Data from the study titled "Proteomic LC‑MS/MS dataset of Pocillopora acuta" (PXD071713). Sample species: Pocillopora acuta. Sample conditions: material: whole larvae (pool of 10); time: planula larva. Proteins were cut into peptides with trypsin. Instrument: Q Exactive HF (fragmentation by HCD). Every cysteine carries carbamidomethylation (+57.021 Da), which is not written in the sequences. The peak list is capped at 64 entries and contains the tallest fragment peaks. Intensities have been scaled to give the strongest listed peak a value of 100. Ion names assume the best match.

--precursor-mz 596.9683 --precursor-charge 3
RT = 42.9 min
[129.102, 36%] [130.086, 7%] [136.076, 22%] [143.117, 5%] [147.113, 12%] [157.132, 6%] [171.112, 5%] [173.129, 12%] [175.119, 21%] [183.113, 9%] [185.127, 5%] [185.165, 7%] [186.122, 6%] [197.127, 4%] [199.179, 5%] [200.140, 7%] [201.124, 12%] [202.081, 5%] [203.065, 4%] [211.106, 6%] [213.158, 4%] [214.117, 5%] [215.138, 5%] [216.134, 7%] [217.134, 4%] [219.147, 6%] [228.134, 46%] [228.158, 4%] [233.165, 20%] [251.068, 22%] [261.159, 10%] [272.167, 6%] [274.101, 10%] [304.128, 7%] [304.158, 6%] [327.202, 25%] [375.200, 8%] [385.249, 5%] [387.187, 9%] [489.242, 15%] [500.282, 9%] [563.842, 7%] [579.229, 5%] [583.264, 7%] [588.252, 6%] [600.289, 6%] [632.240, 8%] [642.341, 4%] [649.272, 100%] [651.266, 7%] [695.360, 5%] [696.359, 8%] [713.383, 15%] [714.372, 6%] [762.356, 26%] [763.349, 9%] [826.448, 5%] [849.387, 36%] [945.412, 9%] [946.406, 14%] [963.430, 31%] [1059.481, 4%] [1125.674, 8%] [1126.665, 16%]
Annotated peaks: 157.132 int. AL-CO, 173.129 int. LS-CO, 175.119 y1+, 183.113 int. LS-H2O, 185.127 int. AL, 185.165 int. VL-CO, 186.122 int. NV-CO, 200.140 a2+, 201.124 int. LS, 202.081 int. NS, 203.065 int. SD, 211.106 b2-NH3+, 213.158 int. VL, 214.117 int. NV, 228.134 b2+, 274.101 int. SDA, 304.158 y2+, 327.202 b3+, 375.200 y3+, 387.187 int. LSDA, 489.242 y4+, 632.240 y5-NH3+, 642.341 b6+, 649.272 y5+, 696.359 b7-NH3+, 713.383 b7+, 762.356 y6+, 849.387 y7+, 945.412 y8-H2O+, 946.406 y8-NH3+, 963.430 y8+, 1059.481 y9-NH3+
Rank 1: INVLSDALNSICNAER (near certain, 99%)
PTMs: only the fixed ones
Calculated monoisotopic mass: 1787.8836 Da
Backbone bonds with an ion: 12 of 15
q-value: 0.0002